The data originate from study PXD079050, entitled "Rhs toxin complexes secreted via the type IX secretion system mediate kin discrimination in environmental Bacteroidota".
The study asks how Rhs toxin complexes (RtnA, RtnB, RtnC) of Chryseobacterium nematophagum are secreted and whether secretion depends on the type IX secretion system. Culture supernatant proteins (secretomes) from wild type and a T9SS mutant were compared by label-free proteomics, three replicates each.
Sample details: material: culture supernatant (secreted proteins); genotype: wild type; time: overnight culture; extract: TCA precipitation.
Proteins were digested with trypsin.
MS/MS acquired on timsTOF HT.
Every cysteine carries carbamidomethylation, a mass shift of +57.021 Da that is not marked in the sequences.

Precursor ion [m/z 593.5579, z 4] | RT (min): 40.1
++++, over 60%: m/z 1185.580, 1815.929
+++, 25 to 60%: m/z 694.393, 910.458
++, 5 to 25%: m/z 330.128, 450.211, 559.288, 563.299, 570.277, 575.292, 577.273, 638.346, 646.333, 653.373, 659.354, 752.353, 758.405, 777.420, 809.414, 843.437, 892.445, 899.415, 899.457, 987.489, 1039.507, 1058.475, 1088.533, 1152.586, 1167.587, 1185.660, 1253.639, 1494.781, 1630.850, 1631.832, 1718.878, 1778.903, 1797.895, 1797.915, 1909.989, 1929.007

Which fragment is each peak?
694.393 y5 | 809.414 y6 | 910.458 y7 | 1039.507 y8 | 1152.586 y9 | 1253.639 y10 | 1494.781 y12 | 1631.832 y13 | 1718.878 y14 | 1815.929 y15 | 1929.007 y16 | 892.445 y7-18 | 1797.915 y15-18 | 899.457 y15-18^2 | 987.489 b9-18 | 330.128 int(DDV) | 450.211 int(PSHQ)

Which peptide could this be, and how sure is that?
IDDVIPSHQITLETDYDRIK [almost certain, 99%]